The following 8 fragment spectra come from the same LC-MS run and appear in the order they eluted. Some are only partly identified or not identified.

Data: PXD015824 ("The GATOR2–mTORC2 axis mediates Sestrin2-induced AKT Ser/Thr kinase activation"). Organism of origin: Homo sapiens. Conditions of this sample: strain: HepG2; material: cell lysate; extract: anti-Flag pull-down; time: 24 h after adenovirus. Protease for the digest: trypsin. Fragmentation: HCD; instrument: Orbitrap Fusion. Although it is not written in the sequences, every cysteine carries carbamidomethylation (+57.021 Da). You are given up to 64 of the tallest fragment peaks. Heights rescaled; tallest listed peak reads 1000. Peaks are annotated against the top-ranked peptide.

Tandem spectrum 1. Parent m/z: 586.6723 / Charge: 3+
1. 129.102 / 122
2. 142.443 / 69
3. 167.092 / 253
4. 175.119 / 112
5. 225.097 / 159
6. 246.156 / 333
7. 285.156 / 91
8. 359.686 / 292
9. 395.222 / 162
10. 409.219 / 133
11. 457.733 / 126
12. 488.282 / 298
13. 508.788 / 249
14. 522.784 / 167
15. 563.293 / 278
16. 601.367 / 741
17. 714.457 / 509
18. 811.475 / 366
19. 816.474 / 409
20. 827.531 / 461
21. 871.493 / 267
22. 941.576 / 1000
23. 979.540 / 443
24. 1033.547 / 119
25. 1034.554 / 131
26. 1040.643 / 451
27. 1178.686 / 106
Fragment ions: y8 = 941.576 | y5 = 601.367 | y6 = 714.457 | y7 = 827.531 | y9 = 1040.643 | y2 = 246.156 | y4 = 488.282 | b6++ = 359.686 | b5-H2O = 563.293 | b9++ = 522.784 | b2 = 225.097 | b7++ = 409.219 | b8-NH3++ = 457.733 | y1 = 175.119
Rank 1: HSEKVHVNLLLLEAR (confidence 0.90); else HSEKVHVNLLLIEAR (confidence 0.10)
I/L variants: identical fragment masses.
Elemental formula: C78H132N24O22
Theoretical neutral mass: 1756.9948 Da
Observed mass: 1756.995 Da

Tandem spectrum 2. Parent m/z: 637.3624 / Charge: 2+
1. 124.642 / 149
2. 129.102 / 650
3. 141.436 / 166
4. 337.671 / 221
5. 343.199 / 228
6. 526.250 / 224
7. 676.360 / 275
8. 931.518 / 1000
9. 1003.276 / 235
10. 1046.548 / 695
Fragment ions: y8 = 931.518 | y9 = 1046.548 | y1-H2O = 129.102 | b3 = 343.199
Rank 1: KVDPEALQVFK (confidence 0.60)
Observed mass: 1272.710 Da

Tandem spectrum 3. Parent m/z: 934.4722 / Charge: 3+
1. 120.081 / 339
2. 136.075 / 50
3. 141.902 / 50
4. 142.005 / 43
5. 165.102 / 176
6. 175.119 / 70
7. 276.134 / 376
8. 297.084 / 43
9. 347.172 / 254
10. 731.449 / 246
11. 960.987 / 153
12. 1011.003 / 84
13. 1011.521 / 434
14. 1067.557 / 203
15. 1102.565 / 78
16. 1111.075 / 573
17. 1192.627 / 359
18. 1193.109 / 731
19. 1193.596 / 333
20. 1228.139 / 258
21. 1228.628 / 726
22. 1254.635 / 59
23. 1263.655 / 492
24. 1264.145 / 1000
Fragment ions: y23++ isotope = 1264.145 | y20++ = 1111.075 | y23++ = 1263.655 | b2 = 276.134 | y21++ = 1192.627 | immonium F = 120.081 | y22++ = 1228.139 | b3 = 347.172 | y6 = 731.449 | y19++ = 1067.557 | y18++ = 1011.003 | y20-NH3++ = 1102.565 | y1 = 175.119 | y23-H2O++ = 1254.635 | immonium Y = 136.075
Rank 1: FQAAYSLTYNTIAMHSGVDTSVLRR (confidence 0.90)
Elemental formula: C123H193N35O38S
Theoretical neutral mass: 2800.3966 Da
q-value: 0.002
Observed mass: 2800.395 Da

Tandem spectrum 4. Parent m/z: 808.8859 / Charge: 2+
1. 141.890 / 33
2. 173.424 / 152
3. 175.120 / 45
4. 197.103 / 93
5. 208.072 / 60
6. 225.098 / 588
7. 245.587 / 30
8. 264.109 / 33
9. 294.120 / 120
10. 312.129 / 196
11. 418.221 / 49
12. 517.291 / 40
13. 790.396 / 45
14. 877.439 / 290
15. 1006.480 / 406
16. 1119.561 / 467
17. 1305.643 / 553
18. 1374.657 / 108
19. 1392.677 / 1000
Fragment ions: y11 = 1392.677 | b2 = 225.098 | y10 = 1305.643 | y9 = 1119.561 | y8 = 1006.480 | y7 = 877.439 | b3 = 312.129 | b3-H2O = 294.120 | y11-H2O = 1374.657 | a2 = 197.103 | y3 = 418.221 | y1 = 175.120 | y6 = 790.396 | y4 = 517.291
Rank 1: SHSWLESCIVGWR (confidence 0.99)
Elemental formula: C72H105N21O20S
Theoretical neutral mass: 1615.7565 Da
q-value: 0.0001
Observed mass: 1615.757 Da

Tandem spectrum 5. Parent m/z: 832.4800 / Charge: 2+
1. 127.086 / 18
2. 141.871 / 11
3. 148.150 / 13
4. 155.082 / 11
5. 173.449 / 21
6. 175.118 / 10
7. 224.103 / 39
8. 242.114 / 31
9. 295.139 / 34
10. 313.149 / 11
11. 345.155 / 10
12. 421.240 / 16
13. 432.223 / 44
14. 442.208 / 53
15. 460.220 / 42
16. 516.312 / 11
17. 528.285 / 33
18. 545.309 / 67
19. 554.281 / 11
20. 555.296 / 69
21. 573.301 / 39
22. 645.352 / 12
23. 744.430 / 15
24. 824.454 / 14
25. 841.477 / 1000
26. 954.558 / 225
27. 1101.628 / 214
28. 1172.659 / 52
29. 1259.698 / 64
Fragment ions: y7 = 841.477 | y8 = 954.558 | y7++ = 421.240 | y6 = 744.430 | y7-NH3 = 824.454 | y1 = 175.118
Rank 1: SLTAHSLLPLAEKQR (confidence 0.90)
Elemental formula: C73H126N22O22
Theoretical neutral mass: 1662.9417 Da
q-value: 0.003
Observed mass: 1662.945 Da

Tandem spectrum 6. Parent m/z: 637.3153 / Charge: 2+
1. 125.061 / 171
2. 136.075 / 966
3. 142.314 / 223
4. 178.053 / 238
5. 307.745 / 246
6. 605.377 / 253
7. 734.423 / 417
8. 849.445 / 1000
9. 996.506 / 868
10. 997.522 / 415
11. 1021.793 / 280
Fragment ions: y7 = 849.445 | immonium Y = 136.075 | y8 = 996.506 | y6 = 734.423 | y5 = 605.377
Rank 1: GGYFDEFGIIR (confidence 0.90)
Elemental formula: C60H84N14O17
Theoretical neutral mass: 1272.6139 Da
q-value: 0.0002
Observed mass: 1272.616 Da

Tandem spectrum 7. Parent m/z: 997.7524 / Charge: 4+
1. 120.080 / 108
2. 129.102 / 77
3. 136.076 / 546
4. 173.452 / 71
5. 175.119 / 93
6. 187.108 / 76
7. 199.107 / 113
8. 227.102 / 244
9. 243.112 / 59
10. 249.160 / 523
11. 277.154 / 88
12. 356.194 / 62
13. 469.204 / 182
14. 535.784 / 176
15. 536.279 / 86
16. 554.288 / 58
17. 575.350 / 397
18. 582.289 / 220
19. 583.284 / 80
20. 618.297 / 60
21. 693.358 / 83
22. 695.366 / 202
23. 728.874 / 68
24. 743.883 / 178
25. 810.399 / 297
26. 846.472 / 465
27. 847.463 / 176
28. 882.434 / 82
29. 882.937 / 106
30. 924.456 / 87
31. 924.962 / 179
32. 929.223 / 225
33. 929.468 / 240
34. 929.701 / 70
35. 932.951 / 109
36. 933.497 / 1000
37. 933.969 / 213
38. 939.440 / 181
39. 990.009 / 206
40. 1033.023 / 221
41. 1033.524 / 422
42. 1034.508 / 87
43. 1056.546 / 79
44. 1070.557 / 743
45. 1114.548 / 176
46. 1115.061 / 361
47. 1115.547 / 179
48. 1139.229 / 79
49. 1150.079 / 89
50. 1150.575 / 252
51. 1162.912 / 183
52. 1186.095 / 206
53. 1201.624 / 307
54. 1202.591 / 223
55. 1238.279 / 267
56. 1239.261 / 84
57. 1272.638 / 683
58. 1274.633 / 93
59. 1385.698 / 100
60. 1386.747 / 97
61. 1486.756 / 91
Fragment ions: y9 = 933.497 | y10 = 1070.557 | y12 = 1272.638 | immonium Y = 136.076 | a2 = 249.160 | y8 = 846.472 | y19++ isotope = 1033.524 | y5 = 575.350 | internal PE = 227.102 | y19++ = 1033.023 | internal PEGGQL = 582.289 | b21-NH3++ = 1186.095 | internal PEGGQ = 469.204 | y17-NH3++ isotope = 924.962 | y14++ = 743.883 | y20++ = 1114.548 | y10++ = 535.784 | internal PE-CO = 199.107 | y17++ = 932.951 | immonium F = 120.080 | y16++ isotope = 882.937 | y13 = 1385.698 | y1 = 175.119 | y14 = 1486.756 | y21++ = 1150.079 | b2 = 277.154 | y17-NH3++ = 924.456 | y13++ = 693.358 | y16++ = 882.434 | internal SV = 187.108 | b3-H2O = 356.194
Rank 1: LYPEGGQLLDEKFQAAYSLTYNTIAMHSGVDTSVLR (confidence 0.90)
Elemental formula: C178H275N45O57S
Theoretical neutral mass: 3986.9724 Da
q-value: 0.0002
Observed mass: 3986.980 Da

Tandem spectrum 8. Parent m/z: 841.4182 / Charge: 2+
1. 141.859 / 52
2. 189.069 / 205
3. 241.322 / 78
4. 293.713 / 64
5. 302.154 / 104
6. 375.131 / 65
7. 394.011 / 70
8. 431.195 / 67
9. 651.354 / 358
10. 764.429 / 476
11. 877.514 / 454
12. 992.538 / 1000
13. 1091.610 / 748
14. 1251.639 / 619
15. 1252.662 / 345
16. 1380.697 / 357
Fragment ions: y8 = 992.538 | y9 = 1091.610 | y10 = 1251.639 | y6 = 764.429 | y7 = 877.514 | b2 = 189.069 | b3 = 302.154 | b4 = 431.195 | internal CVD = 375.131
Rank 1: MGLECVDILSELFR (confidence 0.99)
Elemental formula: C73H120N18O23S2
Theoretical neutral mass: 1680.8215 Da
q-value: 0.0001
Observed mass: 1680.822 Da